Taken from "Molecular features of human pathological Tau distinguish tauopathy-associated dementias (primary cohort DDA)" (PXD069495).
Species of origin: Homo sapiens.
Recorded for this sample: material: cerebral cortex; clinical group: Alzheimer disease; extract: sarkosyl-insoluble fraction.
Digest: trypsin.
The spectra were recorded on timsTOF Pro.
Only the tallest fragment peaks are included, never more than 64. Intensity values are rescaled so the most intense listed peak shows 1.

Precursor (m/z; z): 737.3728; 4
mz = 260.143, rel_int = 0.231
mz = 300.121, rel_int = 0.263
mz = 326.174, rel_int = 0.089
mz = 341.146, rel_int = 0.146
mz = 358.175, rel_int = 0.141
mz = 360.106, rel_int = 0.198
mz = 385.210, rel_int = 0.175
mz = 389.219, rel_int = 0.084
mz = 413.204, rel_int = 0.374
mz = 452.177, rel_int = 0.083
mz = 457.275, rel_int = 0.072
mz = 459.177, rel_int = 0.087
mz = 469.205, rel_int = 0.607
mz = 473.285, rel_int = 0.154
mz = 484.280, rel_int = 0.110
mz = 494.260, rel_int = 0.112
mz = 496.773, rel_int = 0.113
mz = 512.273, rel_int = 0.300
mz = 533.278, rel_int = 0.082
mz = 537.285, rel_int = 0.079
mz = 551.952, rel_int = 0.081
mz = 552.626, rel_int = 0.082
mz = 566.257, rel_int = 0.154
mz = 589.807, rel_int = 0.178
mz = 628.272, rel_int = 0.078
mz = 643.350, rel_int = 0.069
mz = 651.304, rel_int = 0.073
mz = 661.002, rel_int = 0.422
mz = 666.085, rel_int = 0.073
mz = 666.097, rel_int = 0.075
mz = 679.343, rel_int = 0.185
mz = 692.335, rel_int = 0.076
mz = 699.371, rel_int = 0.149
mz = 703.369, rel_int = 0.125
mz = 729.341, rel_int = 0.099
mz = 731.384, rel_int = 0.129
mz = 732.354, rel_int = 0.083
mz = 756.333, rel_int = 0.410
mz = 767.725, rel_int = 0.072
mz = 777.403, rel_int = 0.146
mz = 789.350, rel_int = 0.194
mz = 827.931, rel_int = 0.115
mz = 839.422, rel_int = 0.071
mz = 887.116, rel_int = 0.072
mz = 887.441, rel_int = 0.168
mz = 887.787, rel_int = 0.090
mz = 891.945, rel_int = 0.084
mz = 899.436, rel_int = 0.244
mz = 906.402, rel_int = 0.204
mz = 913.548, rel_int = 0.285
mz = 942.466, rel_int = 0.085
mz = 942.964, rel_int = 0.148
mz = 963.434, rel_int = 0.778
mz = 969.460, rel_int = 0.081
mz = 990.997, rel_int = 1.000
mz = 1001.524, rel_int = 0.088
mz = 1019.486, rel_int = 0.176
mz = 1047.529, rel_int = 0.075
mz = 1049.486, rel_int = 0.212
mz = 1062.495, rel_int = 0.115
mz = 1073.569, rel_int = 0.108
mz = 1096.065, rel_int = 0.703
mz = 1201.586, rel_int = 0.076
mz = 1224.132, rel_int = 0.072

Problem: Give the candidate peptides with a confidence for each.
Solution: C(+71.04)LPDQQPIPTETFQVADRHPEVAQR
Certainty: firm
Alternative assignments: -

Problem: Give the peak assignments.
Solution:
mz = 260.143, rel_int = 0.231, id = a2
mz = 300.121, rel_int = 0.263, id = none
mz = 326.174, rel_int = 0.089, id = none
mz = 341.146, rel_int = 0.146, id = int(PDQ)
mz = 358.175, rel_int = 0.141, id = none
mz = 360.106, rel_int = 0.198, id = none
mz = 385.210, rel_int = 0.175, id = none
mz = 389.219, rel_int = 0.084, id = none
mz = 413.204, rel_int = 0.374, id = none
mz = 452.177, rel_int = 0.083, id = none
mz = 457.275, rel_int = 0.072, id = none
mz = 459.177, rel_int = 0.087, id = none
mz = 469.205, rel_int = 0.607, id = int(PDQQ)
mz = 473.285, rel_int = 0.154, id = y4
mz = 484.280, rel_int = 0.110, id = none
mz = 494.260, rel_int = 0.112, id = none
mz = 496.773, rel_int = 0.113, id = y8²⁺
mz = 512.273, rel_int = 0.300, id = none
mz = 533.278, rel_int = 0.082, id = none
mz = 537.285, rel_int = 0.079, id = none
mz = 551.952, rel_int = 0.081, id = y14³⁺
mz = 552.626, rel_int = 0.082, id = none
mz = 566.257, rel_int = 0.154, id = int(PDQQP)
mz = 589.807, rel_int = 0.178, id = y10²⁺
mz = 628.272, rel_int = 0.078, id = b5
mz = 643.350, rel_int = 0.069, id = none
mz = 651.304, rel_int = 0.073, id = none
mz = 661.002, rel_int = 0.422, id = y17³⁺
mz = 666.085, rel_int = 0.073, id = none
mz = 666.097, rel_int = 0.075, id = none
mz = 679.343, rel_int = 0.185, id = int(PDQQPI)
mz = 692.335, rel_int = 0.076, id = none
mz = 699.371, rel_int = 0.149, id = y6
mz = 703.369, rel_int = 0.125, id = y12²⁺
mz = 729.341, rel_int = 0.099, id = none
mz = 731.384, rel_int = 0.129, id = none
mz = 732.354, rel_int = 0.083, id = none
mz = 756.333, rel_int = 0.410, id = b6
mz = 767.725, rel_int = 0.072, id = none
mz = 777.403, rel_int = 0.146, id = none
mz = 789.350, rel_int = 0.194, id = none
mz = 827.931, rel_int = 0.115, id = none
mz = 839.422, rel_int = 0.071, id = none
mz = 887.116, rel_int = 0.072, id = y23³⁺
mz = 887.441, rel_int = 0.168, id = none
mz = 887.787, rel_int = 0.090, id = none
mz = 891.945, rel_int = 0.084, id = y15²⁺
mz = 899.436, rel_int = 0.244, id = none
mz = 906.402, rel_int = 0.204, id = none
mz = 913.548, rel_int = 0.285, id = none
mz = 942.466, rel_int = 0.085, id = y16²⁺
mz = 942.964, rel_int = 0.148, id = y16²⁺ M+1
mz = 963.434, rel_int = 0.778, id = none
mz = 969.460, rel_int = 0.081, id = none
mz = 990.997, rel_int = 1.000, id = y17²⁺
mz = 1001.524, rel_int = 0.088, id = none
mz = 1019.486, rel_int = 0.176, id = none
mz = 1047.529, rel_int = 0.075, id = y18²⁺
mz = 1049.486, rel_int = 0.212, id = none
mz = 1062.495, rel_int = 0.115, id = none
mz = 1073.569, rel_int = 0.108, id = none
mz = 1096.065, rel_int = 0.703, id = y19²⁺
mz = 1201.586, rel_int = 0.076, id = none
mz = 1224.132, rel_int = 0.072, id = y21²⁺

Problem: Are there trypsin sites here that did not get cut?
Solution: The peptide has 1, after R18.